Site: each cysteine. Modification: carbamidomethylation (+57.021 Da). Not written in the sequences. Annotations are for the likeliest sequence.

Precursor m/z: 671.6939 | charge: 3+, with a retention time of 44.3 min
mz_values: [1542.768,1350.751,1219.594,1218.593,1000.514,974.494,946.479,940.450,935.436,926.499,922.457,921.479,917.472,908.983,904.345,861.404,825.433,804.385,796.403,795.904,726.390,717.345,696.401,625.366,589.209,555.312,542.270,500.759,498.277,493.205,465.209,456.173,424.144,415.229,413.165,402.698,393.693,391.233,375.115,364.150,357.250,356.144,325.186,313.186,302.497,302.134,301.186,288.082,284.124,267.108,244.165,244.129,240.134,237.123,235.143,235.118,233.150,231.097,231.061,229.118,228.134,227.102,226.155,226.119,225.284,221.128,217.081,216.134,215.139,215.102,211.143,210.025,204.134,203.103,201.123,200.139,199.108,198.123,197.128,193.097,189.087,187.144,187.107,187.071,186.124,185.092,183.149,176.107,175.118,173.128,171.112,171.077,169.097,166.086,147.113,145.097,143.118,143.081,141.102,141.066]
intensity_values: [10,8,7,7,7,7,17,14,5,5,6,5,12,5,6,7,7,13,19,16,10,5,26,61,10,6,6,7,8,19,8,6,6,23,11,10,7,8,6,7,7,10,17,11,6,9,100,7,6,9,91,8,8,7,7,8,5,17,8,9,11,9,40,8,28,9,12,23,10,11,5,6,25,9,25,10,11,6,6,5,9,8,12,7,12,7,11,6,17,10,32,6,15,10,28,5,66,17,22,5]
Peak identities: none made
What it could be: not identified

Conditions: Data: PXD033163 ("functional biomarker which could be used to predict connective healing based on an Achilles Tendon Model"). The sample originates from Homo sapiens. Recorded for this sample: material: Achilles tendon biopsy; clinical group: acute Achilles tendon rupture; method: C18 nanoLC, Q Exactive HF, data-dependent HCD. The enzyme used for digestion was trypsin. The technique used to fragment the peptides was HCD.